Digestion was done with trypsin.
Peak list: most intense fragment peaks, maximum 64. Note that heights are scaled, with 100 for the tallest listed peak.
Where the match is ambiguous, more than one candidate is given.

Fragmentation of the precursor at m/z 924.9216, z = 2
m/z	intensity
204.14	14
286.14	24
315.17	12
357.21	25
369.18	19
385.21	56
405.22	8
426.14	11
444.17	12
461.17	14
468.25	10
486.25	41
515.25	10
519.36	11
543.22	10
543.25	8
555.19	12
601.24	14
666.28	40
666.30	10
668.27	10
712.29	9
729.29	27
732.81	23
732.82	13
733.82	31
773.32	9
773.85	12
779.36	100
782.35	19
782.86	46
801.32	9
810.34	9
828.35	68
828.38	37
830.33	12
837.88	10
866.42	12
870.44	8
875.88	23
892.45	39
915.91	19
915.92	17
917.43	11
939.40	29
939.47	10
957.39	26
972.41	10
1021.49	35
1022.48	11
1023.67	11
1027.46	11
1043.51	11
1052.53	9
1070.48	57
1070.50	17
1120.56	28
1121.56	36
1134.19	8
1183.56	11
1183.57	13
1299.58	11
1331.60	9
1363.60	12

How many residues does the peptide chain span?
Residues: 16.

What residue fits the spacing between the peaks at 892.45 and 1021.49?
The interval measures 129.04 and matches glutamate (E), residue mass 129.04.

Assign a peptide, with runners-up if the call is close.
VGEVTY(+79.97)VELLM(+15.99)DAEGK
Match probability: 99%

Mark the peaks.
ion	m/z
y(2)	204.14
b(3)	286.14
y(3)-H2O	315.17
b(4)	385.21
b(5)-H2O	468.25
b(5)	486.25
y(6)	666.28
b(6)	729.29
y(12)++	732.82
y(13)-NH3++	773.85
y(7)	779.36
y(13)++	782.35
b(7)-H2O	810.34
b(7)	828.35
y(14)-H2O++	837.88
y(8)	892.45
precursor-H2O++	915.91
b(8)-H2O	939.40
b(8)	957.39
y(9)	1021.49
b(9)	1070.48
y(10)	1120.56
y(10) M+1	1121.56
b(10)	1183.56
y(11)	1363.60

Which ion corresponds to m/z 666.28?
m/z 666.28 is identified as y(6), representing the last 6 residues (MDAEGK), charge 1+.

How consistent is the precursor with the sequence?
Using the theoretical m/z of 924.9205, one obtains an error of +1.2 ppm.